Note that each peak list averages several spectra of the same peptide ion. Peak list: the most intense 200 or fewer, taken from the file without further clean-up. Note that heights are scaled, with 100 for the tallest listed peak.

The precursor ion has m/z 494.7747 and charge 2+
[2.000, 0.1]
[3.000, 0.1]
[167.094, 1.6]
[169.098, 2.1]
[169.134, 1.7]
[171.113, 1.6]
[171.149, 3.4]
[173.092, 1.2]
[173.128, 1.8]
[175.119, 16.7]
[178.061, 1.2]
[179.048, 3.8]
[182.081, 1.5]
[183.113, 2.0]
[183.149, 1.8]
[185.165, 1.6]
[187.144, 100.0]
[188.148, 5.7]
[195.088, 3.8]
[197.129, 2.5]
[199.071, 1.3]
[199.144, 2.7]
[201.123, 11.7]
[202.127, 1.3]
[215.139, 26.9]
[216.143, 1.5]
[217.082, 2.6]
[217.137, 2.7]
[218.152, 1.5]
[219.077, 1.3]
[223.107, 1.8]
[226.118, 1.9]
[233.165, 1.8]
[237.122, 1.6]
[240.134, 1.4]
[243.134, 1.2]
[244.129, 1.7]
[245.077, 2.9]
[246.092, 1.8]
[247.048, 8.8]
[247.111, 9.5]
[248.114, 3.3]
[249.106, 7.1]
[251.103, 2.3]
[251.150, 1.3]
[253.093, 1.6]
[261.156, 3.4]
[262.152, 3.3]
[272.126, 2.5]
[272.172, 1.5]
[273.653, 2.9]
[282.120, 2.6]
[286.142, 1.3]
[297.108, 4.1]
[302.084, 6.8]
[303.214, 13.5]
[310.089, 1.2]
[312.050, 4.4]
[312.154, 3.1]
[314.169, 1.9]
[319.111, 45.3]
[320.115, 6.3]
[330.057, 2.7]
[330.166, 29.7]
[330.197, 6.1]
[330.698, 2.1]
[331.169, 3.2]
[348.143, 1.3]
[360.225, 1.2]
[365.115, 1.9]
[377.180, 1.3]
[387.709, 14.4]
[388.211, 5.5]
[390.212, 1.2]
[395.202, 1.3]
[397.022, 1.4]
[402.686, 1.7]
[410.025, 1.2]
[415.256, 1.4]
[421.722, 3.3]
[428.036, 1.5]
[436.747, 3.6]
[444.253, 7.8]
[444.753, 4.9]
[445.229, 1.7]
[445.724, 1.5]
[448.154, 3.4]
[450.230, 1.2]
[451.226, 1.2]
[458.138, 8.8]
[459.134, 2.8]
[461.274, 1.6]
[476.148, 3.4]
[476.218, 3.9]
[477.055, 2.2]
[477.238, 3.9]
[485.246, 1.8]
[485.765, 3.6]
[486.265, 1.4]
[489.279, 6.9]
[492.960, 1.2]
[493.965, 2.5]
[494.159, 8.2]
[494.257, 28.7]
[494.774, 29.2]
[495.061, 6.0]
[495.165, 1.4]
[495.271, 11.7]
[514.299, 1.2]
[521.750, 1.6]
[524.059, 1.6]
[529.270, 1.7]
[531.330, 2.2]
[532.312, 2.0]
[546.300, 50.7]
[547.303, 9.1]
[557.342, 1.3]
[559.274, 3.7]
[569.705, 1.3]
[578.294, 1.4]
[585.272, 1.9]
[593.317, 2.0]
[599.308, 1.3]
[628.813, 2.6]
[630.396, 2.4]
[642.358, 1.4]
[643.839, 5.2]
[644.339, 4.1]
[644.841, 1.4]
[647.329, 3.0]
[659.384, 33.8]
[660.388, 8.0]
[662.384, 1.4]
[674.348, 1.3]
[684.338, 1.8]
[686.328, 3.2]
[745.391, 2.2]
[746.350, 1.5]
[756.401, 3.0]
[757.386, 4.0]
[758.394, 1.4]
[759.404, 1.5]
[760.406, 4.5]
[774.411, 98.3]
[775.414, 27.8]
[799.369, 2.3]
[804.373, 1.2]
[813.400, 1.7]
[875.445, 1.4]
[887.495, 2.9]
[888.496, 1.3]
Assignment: TLDLGGEKR
Conf.: near certain, 99%
Modifications: none; Molecular formula: C41H73N13O15; Explained intensity: 60%; Cleavages seen: 7 of 8; From protein: Methionine--tRNA ligase (metG, P00959); Protein's organism: Escherichia coli; Order taken from the database: G6-E7
Annotated peaks: 175.119 (y(1)) | 303.214 (y(2)) | 489.279 (y(4)) | 546.300 (y(5)) | 273.653 (y(5)++) | 659.384 (y(6)) | 330.197 (y(6)++) | 774.411 (y(7)) | 387.709 (y(7)++) | 887.495 (y(8)) | 444.253 (y(8)++) | 215.139 (b(2)) | 330.166 (b(3)) | 529.270 (y(5)-NH3) | 642.358 (y(6)-NH3) | 756.401 (y(7)-H2O) | 757.386 (y(7)-NH3) | 197.129 (b(2)-H2O) | 312.154 (b(3)-H2O) | 187.144 (a(2)) | 485.765 (prec-H2O++) | 494.774 (prec++) | 171.113 (internal-LG) | 286.142 (internal-DLG) | 188.148 (a(2) iso1) | 216.143 (b(2) iso1) | 330.698 (y(6)++ iso1) | 331.169 (b(3) iso1) | 388.211 (y(7)++ iso1) | 444.753 (y(8)++ iso1) | 486.265 (prec-H2O++ iso1) | 495.271 (prec++ iso1) | 547.303 (y(5) iso1) | 660.388 (y(6) iso1) | 758.394 (y(7)-NH3 iso1) | 775.414 (y(7) iso1) | 888.496 (y(8) iso1)

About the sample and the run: Sample organism: Escherichia coli. Precursor fragmentation: HCD.